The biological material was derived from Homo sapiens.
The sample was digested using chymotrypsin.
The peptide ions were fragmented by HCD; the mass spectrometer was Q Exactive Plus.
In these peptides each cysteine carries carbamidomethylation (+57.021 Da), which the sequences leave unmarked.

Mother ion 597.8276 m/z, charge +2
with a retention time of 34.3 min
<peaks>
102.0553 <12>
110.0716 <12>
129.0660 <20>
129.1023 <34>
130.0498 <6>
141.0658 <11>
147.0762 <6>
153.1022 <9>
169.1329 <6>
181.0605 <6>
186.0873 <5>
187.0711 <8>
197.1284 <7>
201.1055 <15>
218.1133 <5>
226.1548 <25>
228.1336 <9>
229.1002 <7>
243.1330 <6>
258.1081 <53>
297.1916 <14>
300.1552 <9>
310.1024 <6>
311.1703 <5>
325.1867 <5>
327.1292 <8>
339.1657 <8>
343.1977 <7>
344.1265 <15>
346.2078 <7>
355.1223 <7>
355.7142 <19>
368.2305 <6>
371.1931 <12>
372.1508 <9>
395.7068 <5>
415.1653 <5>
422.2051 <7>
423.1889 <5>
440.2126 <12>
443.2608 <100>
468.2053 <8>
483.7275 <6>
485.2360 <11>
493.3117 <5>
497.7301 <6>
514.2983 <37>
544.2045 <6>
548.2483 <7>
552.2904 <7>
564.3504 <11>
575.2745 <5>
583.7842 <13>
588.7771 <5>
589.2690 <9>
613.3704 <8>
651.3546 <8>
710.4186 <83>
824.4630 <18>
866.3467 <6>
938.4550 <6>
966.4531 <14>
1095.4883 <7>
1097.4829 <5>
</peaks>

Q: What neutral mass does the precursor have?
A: 1193.641 Da, obtained as 2 × (m/z − 1.00728).

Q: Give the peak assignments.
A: imm(E) 102.0553 | b2 129.0660 | y1-NH3 130.0498 | y1 147.0762 | int PV-CO 169.1329 | int GE 187.0711 | int PV 197.1284 | y2 218.1133 | int PK 226.1548 | int LN 228.1336 | int EL 243.1330 | b3 258.1081 | int APK 297.1916 | int GEL 300.1552 | int NPV 311.1703 | int LNP 325.1867 | a4 343.1977 | y3 346.2078 | y7++ 355.7142 | int APKA 368.2305 | b4 371.1931 | y4 443.2608 | b5-NH3 468.2053 | b5 485.2360 | int PVAPK 493.3117 | y5 514.2983 | int PVAPKA 564.3504 | y6 613.3704 | y7 710.4186 | y8 824.4630

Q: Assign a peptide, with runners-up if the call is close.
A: AGELNPVAPKAQ
Conf.: 99%